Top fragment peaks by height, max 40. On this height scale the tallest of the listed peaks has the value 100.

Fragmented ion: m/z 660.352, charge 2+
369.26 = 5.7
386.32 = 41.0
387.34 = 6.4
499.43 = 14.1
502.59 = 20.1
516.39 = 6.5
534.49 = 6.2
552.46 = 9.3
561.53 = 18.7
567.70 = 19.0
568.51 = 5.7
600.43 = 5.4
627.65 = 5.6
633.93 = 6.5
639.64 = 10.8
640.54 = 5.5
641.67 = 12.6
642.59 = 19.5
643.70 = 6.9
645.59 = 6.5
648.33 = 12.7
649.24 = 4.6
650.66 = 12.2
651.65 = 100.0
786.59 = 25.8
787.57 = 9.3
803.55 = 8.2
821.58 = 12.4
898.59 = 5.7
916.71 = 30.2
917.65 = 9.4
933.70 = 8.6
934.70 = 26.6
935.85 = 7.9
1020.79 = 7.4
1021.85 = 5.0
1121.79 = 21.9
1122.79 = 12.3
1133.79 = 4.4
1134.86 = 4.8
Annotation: {"parent-H2O²⁺": 651.65, "y3": 386.32, "b9-H2O or y8-NH3": 916.71, "b9": 934.70, "y7": 786.59, "y10": 1121.79, "y10²⁺": 561.53, "y4": 499.43, "b8": 821.58, "y10+i": 1122.79, "y10-H2O²⁺": 552.46, "y7+i": 787.57, "y8": 933.70, "b8-H2O": 803.55, "b9+i": 935.85, "y9": 1020.79, "b6-H2O": 645.59, "b5-H2O": 516.39, "b5": 534.49, "y5": 600.43, "y9+i": 1021.85}
Hits:
1. VVTSFEGTLPNR	very high
Mods: none; Neutral mass: 1318.689 Da; Stretches of unproven order: E6-G7, P10-R12

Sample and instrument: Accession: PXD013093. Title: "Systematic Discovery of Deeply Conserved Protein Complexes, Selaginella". Sample organism: Selaginella moellendorffii. Experimental condition: run type: fraction series; material: green tissue; extract: native protein extract, size exclusion chromatography; fraction: SEC fraction 04. enzyme=trypsin. Recorded on Orbitrap Fusion Lumos. Expect fragment mass errors of up to 0.5 m/z.